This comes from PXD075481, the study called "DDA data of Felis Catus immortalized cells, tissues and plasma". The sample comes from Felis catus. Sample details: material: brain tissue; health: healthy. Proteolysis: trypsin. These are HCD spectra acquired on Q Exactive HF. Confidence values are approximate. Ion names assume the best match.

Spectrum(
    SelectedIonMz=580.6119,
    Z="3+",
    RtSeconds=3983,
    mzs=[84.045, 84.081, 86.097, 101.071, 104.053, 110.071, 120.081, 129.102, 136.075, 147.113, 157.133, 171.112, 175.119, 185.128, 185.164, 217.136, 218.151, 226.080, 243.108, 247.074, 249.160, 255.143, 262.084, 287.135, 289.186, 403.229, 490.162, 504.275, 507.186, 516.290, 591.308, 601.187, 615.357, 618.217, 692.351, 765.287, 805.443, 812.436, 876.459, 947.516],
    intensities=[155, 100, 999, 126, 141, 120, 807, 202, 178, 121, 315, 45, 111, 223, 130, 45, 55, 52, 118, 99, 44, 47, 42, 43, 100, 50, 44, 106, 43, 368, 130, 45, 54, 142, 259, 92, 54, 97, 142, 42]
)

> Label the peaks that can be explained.
y1 = 147.113, y2 = 218.151, y3 = 289.186, y4 = 403.229, y5 = 504.275, y6 = 591.308, y7 = 692.351, y8 = 805.443, b2 = 247.074, b4 = 490.162, b5 = 618.217, b6 = 765.287, y1-H2O = 129.102, b5-NH3 = 601.187, internal-AI-CO = 157.133, internal-VA = 171.112, internal-AI = 185.128, internal-NQ = 243.108, internal-TNA = 287.135, immonium E-H2O = 84.045, immonium K-NH3 = 84.081, immonium L/I = 86.097, immonium Q = 101.071, immonium M = 104.053, immonium F = 120.081

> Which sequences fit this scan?
MDENQFVAITSTNAAK - 99%

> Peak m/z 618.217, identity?
The peak at m/z 618.217 belongs to b5, i.e. the first 5 residues (MDENQ), charge 1+.

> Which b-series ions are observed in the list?
b2, b4, b5 and b6.

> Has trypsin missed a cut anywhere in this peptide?
No site was missed.